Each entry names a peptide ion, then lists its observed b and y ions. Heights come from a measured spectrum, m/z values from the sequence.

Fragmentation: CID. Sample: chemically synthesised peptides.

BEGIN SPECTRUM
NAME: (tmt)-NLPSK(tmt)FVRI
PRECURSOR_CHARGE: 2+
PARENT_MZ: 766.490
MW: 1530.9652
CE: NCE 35
idx	Ion m/z	intensity	assignment
1	288.203	20	y2
2	344.213	519	b1
3	387.271	20	y3
4	457.297	430	b2
5	499.824	50	b5++
6	534.340	50	y4
7	538.345	140	y7++
8	554.350	20	b3
9	573.358	140	b6++
10	594.887	60	y8++
11	622.892	160	b7++
12	641.382	30	b4
13	700.943	490	b8++
14	891.598	30	y5
15	978.630	50	y6
16	998.640	50	b5
17	1075.682	999	y7
18	1145.708	50	b6
19	1188.767	200	y8
20	1244.777	100	b7
END SPECTRUM

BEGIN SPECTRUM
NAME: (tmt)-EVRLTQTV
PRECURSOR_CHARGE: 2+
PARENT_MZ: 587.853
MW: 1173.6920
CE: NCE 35
idx	Ion m/z	intensity	assignment
1	219.134	100	y2
2	347.193	20	y3
3	359.213	350	b1
4	364.237	70	b4++
5	414.761	130	b5++
6	448.240	30	y4
7	458.281	150	b2
8	478.790	519	b6++
9	529.314	999	b7++
10	561.324	60	y5
11	614.382	110	b3
12	717.425	100	y6
13	727.466	40	b4
14	816.494	490	y7
15	828.514	70	b5
16	956.573	100	b6
END SPECTRUM

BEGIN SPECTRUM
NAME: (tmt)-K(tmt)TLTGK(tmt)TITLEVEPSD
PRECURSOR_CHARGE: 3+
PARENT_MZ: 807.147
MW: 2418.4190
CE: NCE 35
idx	Ion m/z	intensity	assignment
1	318.130	80	y3
2	658.947	170	b6++
3	766.013	30	b8++
4	816.537	30	b9++
5	873.079	60	b10++
6	937.600	180	b11++
7	987.134	220	b12++
8	1051.656	999	b13++
END SPECTRUM

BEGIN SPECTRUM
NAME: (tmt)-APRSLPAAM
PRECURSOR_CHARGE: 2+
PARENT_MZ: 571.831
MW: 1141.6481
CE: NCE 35
idx	Ion m/z	intensity	assignment
1	221.095	80	y2
2	301.207	160	b1
3	321.200	130	b4++
4	377.742	190	b5++
5	389.185	280	y4
6	398.260	10	b2
7	426.269	150	b6++
8	461.787	490	b7++
9	497.306	999	b8++
10	502.269	50	y5
11	554.361	120	b3
12	641.393	50	b4
13	745.403	10	y7
14	754.477	160	b5
15	842.455	450	y8
16	922.567	130	b7
17	993.604	100	b8
END SPECTRUM

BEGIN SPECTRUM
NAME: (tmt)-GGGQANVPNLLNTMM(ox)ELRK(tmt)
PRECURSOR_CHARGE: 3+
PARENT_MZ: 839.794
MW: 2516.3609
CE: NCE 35
idx	Ion m/z	intensity	assignment
1	376.276	143	y1
2	600.330	143	b5
3	714.373	428	b6
4	747.423	285	y10++
5	804.444	143	y11++
6	813.442	999	b7
7	852.971	143	y12++
END SPECTRUM

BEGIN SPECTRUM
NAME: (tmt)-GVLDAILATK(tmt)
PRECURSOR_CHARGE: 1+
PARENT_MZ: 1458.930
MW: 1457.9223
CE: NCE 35
idx	Ion m/z	intensity	assignment
1	477.323	150	y2
2	499.344	60	b3
3	548.361	230	y3
4	614.371	999	b4
5	661.445	300	y4
6	685.408	599	b5
7	774.529	100	y5
8	798.492	899	b6
9	845.566	879	y6
10	911.576	989	b7
11	960.593	150	y7
12	982.613	919	b8
13	1073.677	120	y8
14	1083.661	350	b9
15	1172.745	70	y9
END SPECTRUM

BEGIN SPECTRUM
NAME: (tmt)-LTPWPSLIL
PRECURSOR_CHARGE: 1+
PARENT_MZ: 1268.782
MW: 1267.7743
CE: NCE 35
idx	Ion m/z	intensity	assignment
1	444.302	50	b2
2	542.355	50	y5
3	727.434	160	b4
4	728.434	30	y6
5	825.487	100	y7
6	911.519	280	b6
7	926.535	60	y8
8	1024.603	649	b7
9	1137.687	999	b8
END SPECTRUM

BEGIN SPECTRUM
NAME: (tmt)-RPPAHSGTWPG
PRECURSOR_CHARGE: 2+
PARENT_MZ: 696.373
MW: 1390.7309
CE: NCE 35
idx	Ion m/z	intensity	assignment
1	359.171	20	y3
2	386.271	170	b1
3	394.740	30	b5++
4	438.256	30	b6++
5	466.767	50	b7++
6	503.741	40	y10++
7	517.241	250	y5
8	580.377	20	b3
9	604.273	20	y6
10	610.330	999	b9++
11	651.414	60	b4
12	658.857	60	b10++
13	741.331	30	y7
14	788.473	90	b5
15	875.505	20	b6
16	932.526	20	b7
17	1006.474	210	y10
18	1033.574	40	b8
19	1219.653	80	b9
END SPECTRUM